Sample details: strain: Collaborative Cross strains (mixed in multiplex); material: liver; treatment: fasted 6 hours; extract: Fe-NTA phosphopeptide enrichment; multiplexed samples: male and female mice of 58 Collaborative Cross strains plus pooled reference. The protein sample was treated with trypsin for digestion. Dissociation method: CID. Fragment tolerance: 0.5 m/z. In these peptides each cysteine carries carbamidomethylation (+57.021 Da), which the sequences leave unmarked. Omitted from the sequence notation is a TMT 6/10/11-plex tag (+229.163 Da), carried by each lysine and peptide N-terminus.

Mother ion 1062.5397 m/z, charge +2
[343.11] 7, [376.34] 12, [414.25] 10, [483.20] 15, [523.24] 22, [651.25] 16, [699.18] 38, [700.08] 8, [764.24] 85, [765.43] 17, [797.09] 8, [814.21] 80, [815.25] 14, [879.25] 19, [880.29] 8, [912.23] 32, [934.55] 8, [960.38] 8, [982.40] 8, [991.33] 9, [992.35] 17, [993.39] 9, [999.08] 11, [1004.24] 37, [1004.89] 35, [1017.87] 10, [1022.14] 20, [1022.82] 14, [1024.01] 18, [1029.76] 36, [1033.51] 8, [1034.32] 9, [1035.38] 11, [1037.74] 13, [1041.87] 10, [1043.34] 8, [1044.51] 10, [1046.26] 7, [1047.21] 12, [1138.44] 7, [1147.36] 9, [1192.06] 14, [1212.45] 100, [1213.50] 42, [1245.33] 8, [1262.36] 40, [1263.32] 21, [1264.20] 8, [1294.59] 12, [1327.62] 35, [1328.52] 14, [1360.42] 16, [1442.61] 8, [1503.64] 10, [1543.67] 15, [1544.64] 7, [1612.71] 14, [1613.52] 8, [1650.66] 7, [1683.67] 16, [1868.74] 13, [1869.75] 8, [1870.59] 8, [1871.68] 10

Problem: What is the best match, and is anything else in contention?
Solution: LAS[+79.9663]TDDGYIDLQFK
Match probability: 90%
Close rivals: LAST[+79.9663]DDGYIDLQFK (prob. 10%)
Same sequence; the site is what is uncertain.

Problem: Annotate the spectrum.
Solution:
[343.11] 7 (b1), [376.34] 12 (?), [414.25] 10 (b2), [483.20] 15 (b3-H3PO4), [523.24] 22 (y2), [651.25] 16 (y3), [699.18] 38 (b5-H3PO4), [700.08] 8 (b5-H3PO4 M+1), [764.24] 85 (y4), [765.43] 17 (y4 M+1), [797.09] 8 (b5), [814.21] 80 (b6-H3PO4), [815.25] 14 (b6-H3PO4 M+1), [879.25] 19 (y5), [880.29] 8 (y5 M+1), [912.23] 32 (b6), [934.55] 8 (?), [960.38] 8 (?), [982.40] 8 (?), [991.33] 9 (?), [992.35] 17 (y6), [993.39] 9 (y6 M+1), [999.08] 11 (?), [1004.24] 37 (?), [1004.89] 35 (?), [1017.87] 10 (?), [1022.14] 20 (?), [1022.82] 14 (?), [1024.01] 18 (?), [1029.76] 36 (?), [1033.51] 8 (?), [1034.32] 9 (b8-H3PO4), [1035.38] 11 (?), [1037.74] 13 (?), [1041.87] 10 (?), [1043.34] 8 (?), [1044.51] 10 (?), [1046.26] 7 (?), [1047.21] 12 (?), [1138.44] 7 (y7-NH3), [1147.36] 9 (b9-H3PO4), [1192.06] 14 (?), [1212.45] 100 (y8), [1213.50] 42 (y8 M+1), [1245.33] 8 (b9), [1262.36] 40 (b10-H3PO4), [1263.32] 21 (b10-H3PO4 M+1), [1264.20] 8 (?), [1294.59] 12 (?), [1327.62] 35 (y9), [1328.52] 14 (y9 M+1), [1360.42] 16 (b10), [1442.61] 8 (y10), [1503.64] 10 (b12-H3PO4), [1543.67] 15 (y11), [1544.64] 7 (y11 M+1), [1612.71] 14 (y12-H3PO4), [1613.52] 8 (y12-H3PO4 M+1), [1650.66] 7 (b13-H3PO4), [1683.67] 16 (y13-H3PO4), [1868.74] 13 (?), [1869.75] 8 (?), [1870.59] 8 (?), [1871.68] 10 (?)

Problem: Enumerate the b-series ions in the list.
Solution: b1, b2, b5, b6, b9 and b10.